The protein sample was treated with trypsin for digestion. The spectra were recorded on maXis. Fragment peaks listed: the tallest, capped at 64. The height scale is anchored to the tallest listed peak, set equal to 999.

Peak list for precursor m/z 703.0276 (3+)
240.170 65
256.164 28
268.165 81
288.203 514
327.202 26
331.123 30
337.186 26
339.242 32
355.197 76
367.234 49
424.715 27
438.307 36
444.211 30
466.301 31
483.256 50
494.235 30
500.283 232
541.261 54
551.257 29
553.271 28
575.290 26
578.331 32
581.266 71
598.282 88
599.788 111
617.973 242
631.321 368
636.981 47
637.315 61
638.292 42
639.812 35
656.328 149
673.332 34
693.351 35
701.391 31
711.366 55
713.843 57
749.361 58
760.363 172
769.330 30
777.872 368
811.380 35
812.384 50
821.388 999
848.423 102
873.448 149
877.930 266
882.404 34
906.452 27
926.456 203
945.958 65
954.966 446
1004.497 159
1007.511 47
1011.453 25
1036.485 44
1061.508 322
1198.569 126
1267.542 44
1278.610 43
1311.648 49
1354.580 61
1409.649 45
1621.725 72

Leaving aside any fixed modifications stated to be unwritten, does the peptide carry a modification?
No, nothing to report.

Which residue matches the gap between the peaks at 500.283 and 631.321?
A residue mass of 131.040, that of methionine (M), matches the observed gap of 131.038.

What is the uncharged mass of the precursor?
Neutral mass = 3 × (m/z − 1.00728) = 2106.061 Da.

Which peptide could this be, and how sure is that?
VVGPISGADLHGMLEMPDLR
Conf.: 99%
Also possible: n/a

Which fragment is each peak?
b(3) (256.16), int GPI (268.17), y(2) (288.20), int SGAD (331.12), int GPIS (355.20), int VGPI (367.23), a(5) (438.31), b(5) (466.30), y(4)-NH3 (483.26), y(8)-NH3^2 (494.24), y(4) (500.28), int PISGAD (541.26), y(10)^2 (599.79), y(17)^3 (617.97), y(5) (631.32), y(18)^3 (636.98), y(18)^3 M+1 (637.32), y(11)^2 (656.33), y(12)^2 (713.84), y(13)^2 (749.36), y(6) (760.36), y(14)^2 (777.87), y(15)-H2O^2 (812.38), y(15)^2 (821.39), y(7) (873.45), y(16)^2 (877.93), y(17)^2 (926.46), y(18)-H2O^2 (945.96), y(18)^2 (954.97), y(8) (1004.50), y(9) (1061.51), y(10) (1198.57), y(11) (1311.65), y(12)-NH3 (1409.65)